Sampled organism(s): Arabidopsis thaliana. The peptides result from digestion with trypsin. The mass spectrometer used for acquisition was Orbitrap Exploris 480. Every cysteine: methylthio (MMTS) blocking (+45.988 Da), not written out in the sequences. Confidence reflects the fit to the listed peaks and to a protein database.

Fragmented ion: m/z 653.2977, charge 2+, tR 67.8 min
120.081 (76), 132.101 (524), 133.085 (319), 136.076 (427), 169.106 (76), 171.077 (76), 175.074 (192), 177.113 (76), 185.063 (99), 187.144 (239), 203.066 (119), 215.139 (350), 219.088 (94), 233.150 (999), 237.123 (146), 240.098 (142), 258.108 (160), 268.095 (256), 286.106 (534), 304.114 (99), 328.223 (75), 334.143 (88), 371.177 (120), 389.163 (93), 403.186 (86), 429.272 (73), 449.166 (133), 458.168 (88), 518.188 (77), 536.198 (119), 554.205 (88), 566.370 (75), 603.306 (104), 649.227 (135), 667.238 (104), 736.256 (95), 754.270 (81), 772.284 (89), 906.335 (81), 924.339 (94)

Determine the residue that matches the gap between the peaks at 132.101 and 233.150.
Taking the difference yields 101.049, in agreement with threonine (T), residue mass 101.048.

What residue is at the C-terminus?
Leucine or isoleucine, symbol L/I.

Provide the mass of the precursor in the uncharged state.
From (m/z − 1.00728) × 2 we get 1304.581 Da.

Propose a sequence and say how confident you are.
  DSTYSMSSTLTL [0.99]

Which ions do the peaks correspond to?
y1 = 132.101, Y immonium = 136.076, a2 = 175.074, b2 = 203.066, y2-H2O = 215.139, y2 = 233.150, b3-H2O = 286.106, b3 = 304.114, y3-H2O = 328.223, y4-H2O = 429.272, b4-H2O = 449.166, b5-H2O = 536.198, b5 = 554.205, b6-H2O = 667.238, b7-H2O = 754.270, b7 = 772.284

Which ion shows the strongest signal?
m/z 233.150 represents y2, namely the last 2 residues (TL), charge 1+.